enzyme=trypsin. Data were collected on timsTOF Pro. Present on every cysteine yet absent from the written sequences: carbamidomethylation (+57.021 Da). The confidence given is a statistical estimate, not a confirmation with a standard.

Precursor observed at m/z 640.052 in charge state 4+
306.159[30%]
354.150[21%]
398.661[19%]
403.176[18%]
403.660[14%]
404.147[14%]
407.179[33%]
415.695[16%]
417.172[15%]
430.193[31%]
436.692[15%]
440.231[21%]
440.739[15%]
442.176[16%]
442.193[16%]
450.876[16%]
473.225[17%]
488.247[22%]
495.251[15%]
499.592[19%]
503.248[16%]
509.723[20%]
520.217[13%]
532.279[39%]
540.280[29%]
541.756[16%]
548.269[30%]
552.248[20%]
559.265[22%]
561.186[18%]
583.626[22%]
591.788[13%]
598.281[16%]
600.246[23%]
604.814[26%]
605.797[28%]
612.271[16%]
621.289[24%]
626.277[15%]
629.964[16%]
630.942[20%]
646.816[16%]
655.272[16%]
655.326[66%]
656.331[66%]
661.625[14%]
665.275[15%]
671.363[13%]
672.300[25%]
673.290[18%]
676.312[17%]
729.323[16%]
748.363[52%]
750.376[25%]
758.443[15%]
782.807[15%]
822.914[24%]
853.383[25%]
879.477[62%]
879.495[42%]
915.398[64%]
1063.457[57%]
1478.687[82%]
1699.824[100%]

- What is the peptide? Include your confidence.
  DKGEQNWGFWTEAEPHLDNRK
Conf.: high
Could also be: n/a

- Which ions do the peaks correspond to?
  1699.824 = y14, 1478.687 = y12-NH3, 655.326 = y11++, 915.398 = b8, 879.477 = y7, 748.363 = y12++, 532.279 = y4, 430.193 = b4, 548.269 = y13+++, 540.280 = y9++, 604.814 = y10++, 672.300 = b6, 655.272 = b6-NH3, 646.816 = y11-NH3++

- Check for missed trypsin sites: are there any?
  2, on the C-terminal side of K2 and R20.

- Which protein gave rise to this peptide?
  Choline dehydrogenase (CCNA_02725, A0A0H3CBD0), residues 58 to 78.

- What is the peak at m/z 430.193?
  m/z 430.193: b4, the first 4 residues (DKGE), charge 1+.

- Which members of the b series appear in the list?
  b4, b6 and b8.